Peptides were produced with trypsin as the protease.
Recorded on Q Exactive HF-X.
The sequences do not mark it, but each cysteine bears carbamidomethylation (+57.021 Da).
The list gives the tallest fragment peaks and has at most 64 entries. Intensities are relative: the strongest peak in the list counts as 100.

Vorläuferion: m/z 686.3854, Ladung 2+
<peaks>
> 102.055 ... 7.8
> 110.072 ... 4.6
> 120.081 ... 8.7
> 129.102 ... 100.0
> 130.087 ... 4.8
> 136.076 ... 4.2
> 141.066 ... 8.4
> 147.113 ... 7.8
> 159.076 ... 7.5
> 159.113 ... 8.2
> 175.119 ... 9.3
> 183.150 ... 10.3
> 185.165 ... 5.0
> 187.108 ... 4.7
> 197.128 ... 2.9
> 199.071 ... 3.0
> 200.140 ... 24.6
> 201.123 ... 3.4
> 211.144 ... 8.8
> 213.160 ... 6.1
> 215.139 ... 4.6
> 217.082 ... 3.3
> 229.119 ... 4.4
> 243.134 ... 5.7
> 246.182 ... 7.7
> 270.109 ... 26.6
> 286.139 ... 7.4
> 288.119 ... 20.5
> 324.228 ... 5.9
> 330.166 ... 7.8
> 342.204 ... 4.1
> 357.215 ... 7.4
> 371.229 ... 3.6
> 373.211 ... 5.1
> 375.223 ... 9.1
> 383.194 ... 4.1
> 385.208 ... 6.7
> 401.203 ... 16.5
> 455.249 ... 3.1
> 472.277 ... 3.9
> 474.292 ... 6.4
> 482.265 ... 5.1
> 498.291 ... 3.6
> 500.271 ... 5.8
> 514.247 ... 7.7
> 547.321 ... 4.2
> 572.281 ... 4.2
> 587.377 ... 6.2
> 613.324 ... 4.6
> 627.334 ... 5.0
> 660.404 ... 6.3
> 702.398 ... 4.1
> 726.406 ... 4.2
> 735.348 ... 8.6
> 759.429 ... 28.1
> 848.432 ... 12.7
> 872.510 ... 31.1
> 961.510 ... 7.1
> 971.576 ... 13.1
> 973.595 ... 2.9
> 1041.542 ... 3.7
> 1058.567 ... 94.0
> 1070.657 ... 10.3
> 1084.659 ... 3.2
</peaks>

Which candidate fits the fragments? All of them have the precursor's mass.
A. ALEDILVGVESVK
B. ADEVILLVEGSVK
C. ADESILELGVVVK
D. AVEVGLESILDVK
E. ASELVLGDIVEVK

The answer is E.

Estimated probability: 90%
Peak annotations:
y1: 147.113
y2: 246.182
y3: 375.223
y4: 474.292
y5: 587.377
y6: 702.398
y7: 759.429
y8: 872.510
y9: 971.576
y10: 1084.659
b2: 159.076
b3: 288.119
b4: 401.203
b5: 500.271
y1-H2O: 129.102
y1-NH3: 130.087
y3-H2O: 357.215
b2-H2O: 141.066
b3-H2O: 270.109
b4-H2O: 383.194
b5-H2O: 482.265
a4: 373.211
a5: 472.277
int(LGD): 286.139
int(SEL): 330.166
int(ELV): 342.204
int(VLGD): 385.208
Imm-E: 102.055